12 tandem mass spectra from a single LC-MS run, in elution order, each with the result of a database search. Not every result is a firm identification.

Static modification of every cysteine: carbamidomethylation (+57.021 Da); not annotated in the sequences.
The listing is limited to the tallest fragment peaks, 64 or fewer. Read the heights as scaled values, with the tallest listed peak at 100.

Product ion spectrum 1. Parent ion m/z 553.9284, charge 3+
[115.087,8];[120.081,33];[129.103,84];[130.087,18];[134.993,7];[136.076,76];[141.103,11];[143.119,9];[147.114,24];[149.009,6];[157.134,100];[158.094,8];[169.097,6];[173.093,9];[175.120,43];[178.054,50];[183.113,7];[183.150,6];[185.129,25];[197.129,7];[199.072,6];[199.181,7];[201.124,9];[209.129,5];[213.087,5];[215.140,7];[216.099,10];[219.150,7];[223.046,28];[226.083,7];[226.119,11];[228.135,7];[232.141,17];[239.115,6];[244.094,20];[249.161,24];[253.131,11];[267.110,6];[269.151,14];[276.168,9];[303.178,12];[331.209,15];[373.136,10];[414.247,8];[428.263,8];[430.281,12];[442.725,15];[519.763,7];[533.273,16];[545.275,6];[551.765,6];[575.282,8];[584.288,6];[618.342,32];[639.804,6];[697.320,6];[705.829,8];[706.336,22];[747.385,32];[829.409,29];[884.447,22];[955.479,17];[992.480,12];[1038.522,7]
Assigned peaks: y(1) 175.120, y(2) 232.141, y(3) 331.209, y(4) 430.281, y(6) 618.342, y(7) 747.385, y(8) 884.447, y(8)++ 442.725, y(9) 955.479, y(10)++ 551.765, b(2) 185.129, y(1)-NH3 158.094, y(10)-CH4SO 1038.522, y(10)-CH4SO++ 519.763, a(2) 157.134, int NEE 373.136
Hits: {"ALNEEM[Oxidation]AHEGMVVGR with an M+1 precursor": 0.98}
Organism: Kuenenia stuttgartiensis

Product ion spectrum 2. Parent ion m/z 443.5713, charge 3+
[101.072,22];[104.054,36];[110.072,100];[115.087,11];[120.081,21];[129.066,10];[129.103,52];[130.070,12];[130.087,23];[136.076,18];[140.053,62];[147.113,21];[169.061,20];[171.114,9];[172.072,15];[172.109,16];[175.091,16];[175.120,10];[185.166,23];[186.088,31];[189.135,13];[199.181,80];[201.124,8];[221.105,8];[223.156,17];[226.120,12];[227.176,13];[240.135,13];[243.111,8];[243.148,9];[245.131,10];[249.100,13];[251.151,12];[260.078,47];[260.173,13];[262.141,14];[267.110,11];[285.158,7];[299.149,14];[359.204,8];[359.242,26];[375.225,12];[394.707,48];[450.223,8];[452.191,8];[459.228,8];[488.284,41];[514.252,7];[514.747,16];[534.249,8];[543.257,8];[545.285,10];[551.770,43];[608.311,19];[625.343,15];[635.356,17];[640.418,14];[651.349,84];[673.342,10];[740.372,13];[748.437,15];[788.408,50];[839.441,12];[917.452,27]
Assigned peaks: y(1) 189.135, y(2) 260.173, y(3) 359.242, y(4) 488.284, y(5) 651.349, y(6) 788.408, y(6)++ 394.707, y(7) 917.452, y(7)++ 459.228, y(9)++ 551.770, y(10)++ 608.311, b(2) 227.176, y(1)-NH3 172.109, y(2)-NH3 243.148, y(7)-H2O++ 450.223, y(8)-H2O++ 514.252, y(8)-NH3++ 514.747, y(9)-NH3++ 543.257, a(2) 199.181, int LG 171.114, int GQ 186.088, int EH-H2O 249.100, int EH 267.110, int GQEH 452.191, Imm-Q 101.072, Imm-H 110.072, Imm-Y 136.076
Hits: {"ILGQEHYEVAR[Methyl]": 0.90}
Organism: Kuenenia stuttgartiensis

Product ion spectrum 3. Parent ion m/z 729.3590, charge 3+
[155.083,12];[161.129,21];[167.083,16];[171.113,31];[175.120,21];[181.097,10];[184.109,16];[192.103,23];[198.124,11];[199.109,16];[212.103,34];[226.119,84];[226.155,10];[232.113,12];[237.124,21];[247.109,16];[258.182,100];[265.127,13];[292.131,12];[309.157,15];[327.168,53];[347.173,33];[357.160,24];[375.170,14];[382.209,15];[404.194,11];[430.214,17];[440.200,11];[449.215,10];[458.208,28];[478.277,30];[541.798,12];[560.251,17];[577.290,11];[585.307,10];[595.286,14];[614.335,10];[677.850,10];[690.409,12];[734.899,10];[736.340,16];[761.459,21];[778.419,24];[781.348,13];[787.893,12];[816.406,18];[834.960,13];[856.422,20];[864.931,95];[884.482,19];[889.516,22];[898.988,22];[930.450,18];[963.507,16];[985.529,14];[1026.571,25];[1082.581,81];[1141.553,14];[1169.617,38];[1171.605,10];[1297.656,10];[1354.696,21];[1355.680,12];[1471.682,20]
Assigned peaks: -
Hits: no confident match

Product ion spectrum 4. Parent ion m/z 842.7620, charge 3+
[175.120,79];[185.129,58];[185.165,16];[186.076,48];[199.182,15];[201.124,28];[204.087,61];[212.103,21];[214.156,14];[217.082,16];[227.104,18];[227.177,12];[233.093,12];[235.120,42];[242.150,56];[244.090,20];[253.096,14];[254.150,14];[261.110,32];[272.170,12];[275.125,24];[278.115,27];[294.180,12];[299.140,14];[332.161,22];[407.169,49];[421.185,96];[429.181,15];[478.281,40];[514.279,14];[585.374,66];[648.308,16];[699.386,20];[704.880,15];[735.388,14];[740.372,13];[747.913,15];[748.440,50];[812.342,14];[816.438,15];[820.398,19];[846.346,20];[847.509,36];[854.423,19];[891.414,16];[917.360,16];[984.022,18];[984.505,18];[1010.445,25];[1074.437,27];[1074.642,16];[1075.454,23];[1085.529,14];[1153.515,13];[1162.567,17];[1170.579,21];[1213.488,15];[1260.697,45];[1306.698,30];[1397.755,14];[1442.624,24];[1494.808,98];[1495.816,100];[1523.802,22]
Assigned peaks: y(1) 175.120, y(5) 585.374, y(6) 748.440, y(7) 847.509, y(9) 1074.642, y(11) 1260.697, y(12) 1397.755, y(12)++ 699.386, y(13) 1494.808, y(13)++ 747.913, y(14)++ 816.438, y(21)++ 1170.579, b(2) 185.129, b(3) 242.150, a(3) 214.156, int PHGE 421.185, int PHGEQV 648.308, y(13) M+1 1495.816
Hits: {"IAGDTTGNYHPHGEQVVYPTLVR with an M+2 precursor": 0.98}

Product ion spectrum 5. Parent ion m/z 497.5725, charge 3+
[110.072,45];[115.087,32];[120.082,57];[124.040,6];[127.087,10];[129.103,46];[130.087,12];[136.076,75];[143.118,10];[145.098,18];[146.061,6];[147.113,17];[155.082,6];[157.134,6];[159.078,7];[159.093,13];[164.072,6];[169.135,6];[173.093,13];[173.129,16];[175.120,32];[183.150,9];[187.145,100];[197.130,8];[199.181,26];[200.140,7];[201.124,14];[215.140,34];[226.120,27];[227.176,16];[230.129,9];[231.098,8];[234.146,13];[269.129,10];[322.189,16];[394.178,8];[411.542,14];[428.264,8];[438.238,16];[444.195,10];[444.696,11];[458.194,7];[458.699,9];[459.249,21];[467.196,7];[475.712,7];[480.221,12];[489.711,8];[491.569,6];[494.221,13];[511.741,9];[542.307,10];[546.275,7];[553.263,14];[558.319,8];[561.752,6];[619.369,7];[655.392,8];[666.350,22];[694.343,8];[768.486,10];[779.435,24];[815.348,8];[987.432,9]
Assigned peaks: y(1) 175.120, y(2) 322.189, y(3) 459.249, y(3)++ 230.129, y(4) 558.319, y(8)++ 511.741, y(10)+++ 411.542, a(2) 231.098, p-H2O+++ 491.569, Imm-H 110.072, Imm-F 120.082
Hits: {"EEPLTVPEVHFR plus a calcium ion in place of two protons (+37.947 Da), site not determined": 0.40}

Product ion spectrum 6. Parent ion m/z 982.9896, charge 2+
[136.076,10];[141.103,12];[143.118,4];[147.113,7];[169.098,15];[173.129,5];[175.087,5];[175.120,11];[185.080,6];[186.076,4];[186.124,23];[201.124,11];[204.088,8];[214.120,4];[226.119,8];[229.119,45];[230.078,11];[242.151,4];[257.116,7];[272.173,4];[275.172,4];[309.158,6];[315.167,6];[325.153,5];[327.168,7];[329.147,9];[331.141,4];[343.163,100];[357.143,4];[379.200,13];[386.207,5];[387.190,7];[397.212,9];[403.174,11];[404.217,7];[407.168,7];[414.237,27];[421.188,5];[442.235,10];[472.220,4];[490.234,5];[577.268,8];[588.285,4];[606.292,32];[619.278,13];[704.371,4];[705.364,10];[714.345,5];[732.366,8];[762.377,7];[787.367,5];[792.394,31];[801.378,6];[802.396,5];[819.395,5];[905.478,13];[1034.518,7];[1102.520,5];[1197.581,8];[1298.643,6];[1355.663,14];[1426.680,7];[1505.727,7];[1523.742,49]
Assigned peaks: y(1) 147.113, y(3) 404.217, y(4) 606.292, y(5) 705.364, y(6) 792.394, y(7) 905.478, y(8) 1034.518, y(9) 1197.581, y(10) 1298.643, y(11) 1355.663, y(12) 1426.680, y(13) 1523.742, y(13)++ 762.377, b(2) 229.119, b(3) 343.163, b(4) 442.235, y(3)-H2O 386.207, y(3)-NH3 387.190, y(4)-H2O 588.285, y(13)-H2O 1505.727, b(3)-H2O 325.153, a(2) 201.124, a(3) 315.167, a(4) 414.237, int PA-CO 141.103, int PA 169.098, int NV-CO 186.124, int NV 214.120, int PAG 226.119, int DN 230.078, int PAGT 327.168, int DNV 329.147, int W[Oxidation]Q 331.141, int PAGTY 490.234, int PAGTYE 619.278, Imm-Y 136.076
Hits: {"IDNVPAGTYEISVW[Oxidation]QEK": 0.90}

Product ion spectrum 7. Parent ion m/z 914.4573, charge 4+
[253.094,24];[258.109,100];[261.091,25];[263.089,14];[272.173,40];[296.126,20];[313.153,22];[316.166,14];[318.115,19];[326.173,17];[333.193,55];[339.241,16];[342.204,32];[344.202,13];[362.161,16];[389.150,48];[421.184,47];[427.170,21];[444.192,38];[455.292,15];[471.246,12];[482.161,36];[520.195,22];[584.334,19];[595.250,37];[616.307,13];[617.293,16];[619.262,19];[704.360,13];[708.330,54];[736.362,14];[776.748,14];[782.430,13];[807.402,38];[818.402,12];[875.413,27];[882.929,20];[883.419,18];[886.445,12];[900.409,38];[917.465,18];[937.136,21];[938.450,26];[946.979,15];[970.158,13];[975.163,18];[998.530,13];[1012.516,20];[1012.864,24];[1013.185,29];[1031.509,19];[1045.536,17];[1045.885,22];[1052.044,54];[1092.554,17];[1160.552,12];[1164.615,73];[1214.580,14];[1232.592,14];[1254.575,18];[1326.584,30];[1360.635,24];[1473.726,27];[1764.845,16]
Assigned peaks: y(2) 333.193, y(7) 875.413, y(8) 1031.509, y(9) 1160.552, y(10)++ 616.307, y(11) 1360.635, y(12) 1473.726, y(14) 1764.845, y(14)++ 882.929, y(15)++ 946.979, y(17)++ 1052.044, y(19)++ 1164.615, y(19)+++ 776.748, y(23)+++ 937.136, y(25)+++ 1012.516, y(26)+++ 1045.536, b(3) 258.109, b(4) 389.150, b(5) 520.195, b(6) 619.262, b(12) 1326.584, y(2)-NH3 316.166, y(10)-NH3 1214.580, y(15)-NH3++ 938.450, int DH 253.094, int EM 261.091, int MM 263.089, int GEM 318.115, int KPL 339.241, int MVL 344.202, int MMV 362.161
Hits: {"AGEMMVLINDHDPKPLKYQLEAERPGQMEWK with an M+1 precursor": 0.95}
Organism: Kuenenia stuttgartiensis

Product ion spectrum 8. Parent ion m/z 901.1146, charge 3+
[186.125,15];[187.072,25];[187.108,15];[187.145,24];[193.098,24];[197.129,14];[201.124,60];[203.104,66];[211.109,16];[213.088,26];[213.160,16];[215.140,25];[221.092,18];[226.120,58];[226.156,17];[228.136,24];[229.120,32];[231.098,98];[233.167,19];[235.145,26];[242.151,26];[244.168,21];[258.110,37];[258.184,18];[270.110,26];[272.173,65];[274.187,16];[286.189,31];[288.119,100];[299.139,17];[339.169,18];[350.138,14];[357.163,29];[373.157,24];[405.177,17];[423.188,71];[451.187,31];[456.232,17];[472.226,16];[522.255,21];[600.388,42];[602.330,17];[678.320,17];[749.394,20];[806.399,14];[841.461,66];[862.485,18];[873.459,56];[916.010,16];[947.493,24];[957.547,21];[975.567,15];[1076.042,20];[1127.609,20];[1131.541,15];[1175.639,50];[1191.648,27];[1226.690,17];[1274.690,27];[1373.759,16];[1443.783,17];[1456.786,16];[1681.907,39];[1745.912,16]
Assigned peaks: y(2) 274.187, y(5) 600.388, y(8) 957.547, y(10) 1175.639, y(11) 1274.690, y(12) 1373.759, y(15) 1745.912, y(15)++ 873.459, b(2) 231.098, b(3) 288.119, b(4) 451.187, b(7) 678.320, y(15)-CH4SO 1681.907, y(15)-CH4SO++ 841.461, b(2)-H2O 213.088, b(3)-H2O 270.110, a(2) 203.104, a(4) 423.188, int VGA 228.136, int GAE 258.110, int EGY 350.138, int PQM[Oxidation] 373.157, int GAEF 405.177, int PQM[Oxidation]V 472.226
Hits: {"TEGYVGAEFPQM[Oxidation]VVSMNKDNVIVR with an M+2 precursor": 0.90}

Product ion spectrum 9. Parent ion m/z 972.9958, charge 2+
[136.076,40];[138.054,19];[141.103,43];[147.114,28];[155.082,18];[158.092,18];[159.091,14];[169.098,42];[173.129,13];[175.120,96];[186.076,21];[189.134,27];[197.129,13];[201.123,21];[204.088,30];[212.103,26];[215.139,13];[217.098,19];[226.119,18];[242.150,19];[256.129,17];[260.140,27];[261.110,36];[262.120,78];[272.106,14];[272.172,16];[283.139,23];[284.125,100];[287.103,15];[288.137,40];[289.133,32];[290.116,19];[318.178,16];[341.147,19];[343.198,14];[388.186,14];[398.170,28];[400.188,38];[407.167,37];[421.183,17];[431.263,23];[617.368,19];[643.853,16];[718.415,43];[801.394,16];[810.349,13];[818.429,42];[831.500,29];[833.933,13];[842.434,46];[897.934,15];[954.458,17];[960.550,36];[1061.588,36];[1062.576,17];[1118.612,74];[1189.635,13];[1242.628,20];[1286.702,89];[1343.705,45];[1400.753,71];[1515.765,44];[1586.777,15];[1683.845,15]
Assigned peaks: y(1) 175.120, y(2) 318.178, y(3) 431.263, y(5) 617.368, y(6) 718.415, y(7) 831.500, y(8) 960.550, y(9) 1061.588, y(10) 1118.612, y(11) 1189.635, y(12) 1286.702, y(12)++ 643.853, y(13) 1343.705, y(14) 1400.753, y(15) 1515.765, y(17) 1683.845, y(17)++ 842.434, b(2) 262.120, y(1)-NH3 158.092, y(17)-NH3++ 833.933, b(9)-NH3 810.349, int PA-CO 141.103, int GP 155.082, int PA 169.098, int IT-H2O 197.129, int NP 212.103, int IT 215.139, int GPA 226.119, int NPA 283.139, int PAD 284.125, int PADG 341.147, int NPAD 398.170
Hits: {"FNPADGGPAGTEITSVIE[Methyl]R": 0.85, "FNPADGGPAGTEITSVIER[Methyl]": 0.05}
Localization is not certain.
Organism: Kuenenia stuttgartiensis

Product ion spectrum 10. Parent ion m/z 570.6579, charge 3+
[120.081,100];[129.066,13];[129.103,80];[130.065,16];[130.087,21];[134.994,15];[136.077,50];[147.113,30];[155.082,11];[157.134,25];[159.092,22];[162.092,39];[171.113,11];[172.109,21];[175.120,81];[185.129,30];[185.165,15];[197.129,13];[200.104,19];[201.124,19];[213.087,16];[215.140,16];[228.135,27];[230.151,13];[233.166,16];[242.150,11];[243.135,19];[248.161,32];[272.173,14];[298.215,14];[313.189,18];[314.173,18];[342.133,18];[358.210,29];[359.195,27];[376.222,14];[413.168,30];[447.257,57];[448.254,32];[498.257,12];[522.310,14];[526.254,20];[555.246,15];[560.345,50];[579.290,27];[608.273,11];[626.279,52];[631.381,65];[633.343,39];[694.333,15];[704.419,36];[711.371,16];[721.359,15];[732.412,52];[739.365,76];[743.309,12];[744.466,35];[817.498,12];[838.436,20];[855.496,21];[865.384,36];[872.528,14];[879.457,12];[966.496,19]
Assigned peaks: y(1) 147.113, y(2) 248.161, y(3) 376.222, y(4) 447.257, y(5) 560.345, y(6) 631.381, y(7) 744.466, y(8) 872.528, b(5) 555.246, b(6) 626.279, b(7) 739.365, b(8) 838.436, b(9) 966.496, y(1)-H2O 129.103, y(1)-NH3 130.087, y(2)-H2O 230.151, y(3)-H2O 358.210, y(3)-NH3 359.195, y(8)-NH3 855.496, b(6)-H2O 608.273, b(7)-H2O 721.359, a(7) 711.371, int LAL 298.215, int QLA 313.189, int EAL 314.173, int PDE 342.133, int PDEA 413.168, int PDEAL 526.254
Hits: {"[Formyl]-GKPDEALVQLALAQTK": 0.70}

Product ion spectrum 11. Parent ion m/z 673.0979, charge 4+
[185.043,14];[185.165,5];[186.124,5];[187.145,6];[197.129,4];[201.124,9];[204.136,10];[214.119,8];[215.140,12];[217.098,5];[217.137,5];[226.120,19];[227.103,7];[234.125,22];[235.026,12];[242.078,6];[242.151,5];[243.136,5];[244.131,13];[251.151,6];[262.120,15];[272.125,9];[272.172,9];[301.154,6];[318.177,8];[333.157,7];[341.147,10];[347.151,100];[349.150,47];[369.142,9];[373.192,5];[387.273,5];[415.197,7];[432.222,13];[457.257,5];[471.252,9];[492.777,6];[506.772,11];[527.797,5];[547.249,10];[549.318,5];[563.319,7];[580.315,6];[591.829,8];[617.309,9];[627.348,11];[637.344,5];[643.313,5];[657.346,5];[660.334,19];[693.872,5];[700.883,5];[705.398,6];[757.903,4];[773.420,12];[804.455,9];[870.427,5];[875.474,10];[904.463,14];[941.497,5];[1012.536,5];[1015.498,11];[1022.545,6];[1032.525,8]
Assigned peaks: y(2) 204.136, y(3) 318.177, y(4) 432.222, y(5) 547.249, y(6) 660.334, y(7) 773.420, y(8) 904.463, y(9) 1032.525, b(3) 272.125, y(2)-H2O 186.124, y(3)-NH3 301.154, y(4)-NH3 415.197, y(6)-NH3 643.313, b(4)-NH3 369.142, a(3) 244.131, int AGP 226.120, int NFA 333.157, int LQM 373.192
Hits: {"N[Deamidated]GVNFAGPAPRPLDHLQMILDNNGK": 0.85}
Organism: Kuenenia stuttgartiensis

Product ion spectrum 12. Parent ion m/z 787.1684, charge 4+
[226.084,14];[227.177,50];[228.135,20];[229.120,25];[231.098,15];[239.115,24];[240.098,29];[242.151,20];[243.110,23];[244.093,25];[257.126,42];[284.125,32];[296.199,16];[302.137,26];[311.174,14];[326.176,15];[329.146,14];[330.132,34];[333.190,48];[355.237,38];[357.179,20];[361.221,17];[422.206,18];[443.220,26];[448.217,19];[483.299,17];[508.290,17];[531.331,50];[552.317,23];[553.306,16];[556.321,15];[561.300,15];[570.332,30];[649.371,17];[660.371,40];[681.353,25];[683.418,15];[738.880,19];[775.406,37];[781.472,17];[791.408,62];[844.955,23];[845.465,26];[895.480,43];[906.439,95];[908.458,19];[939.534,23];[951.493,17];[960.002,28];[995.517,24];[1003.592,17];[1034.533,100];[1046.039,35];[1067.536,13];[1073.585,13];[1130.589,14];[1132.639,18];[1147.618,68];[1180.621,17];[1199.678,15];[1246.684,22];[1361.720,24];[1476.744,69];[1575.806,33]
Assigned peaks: y(3) 361.221, y(5) 531.331, y(6) 660.371, y(7) 791.408, y(8) 906.439, y(9) 1034.533, y(10) 1147.618, y(11) 1246.684, y(12) 1361.720, y(12)++ 681.353, y(13) 1476.744, y(13)++ 738.880, y(14) 1575.806, y(15)++ 844.955, y(16)++ 895.480, y(17)++ 960.002, y(18)++ 995.517, y(19)++ 1046.039, b(2) 227.177, b(3) 355.237, b(4) 483.299, b(5) 570.332, b(6) 683.418, y(10)-NH3 1130.589, y(17)-NH3++ 951.493, b(5)-H2O 552.317, b(5)-NH3 553.306, int IN 228.135, int ET 231.098, int IQ 242.151, int NQ 243.110, int QQ 257.126, int TAE-H2O 284.125, int TAE 302.137, int VDD 330.132
Hits: {"IIQQSINQQTAETLVDDVIKDMEGLSVR with an M+2 precursor": 0.95}
Organism: Kuenenia stuttgartiensis

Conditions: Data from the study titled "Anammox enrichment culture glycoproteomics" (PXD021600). The study's record names Candidatus Kuenenia stuttgartensis and Candidatus Brocadia sapporoensis. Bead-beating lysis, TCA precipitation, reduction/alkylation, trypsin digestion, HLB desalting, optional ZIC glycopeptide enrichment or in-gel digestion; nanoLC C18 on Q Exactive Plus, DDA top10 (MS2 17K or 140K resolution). Sample conditions: material: enrichment culture biomass. Proteins were digested with trypsin. Fragmentation type: HCD.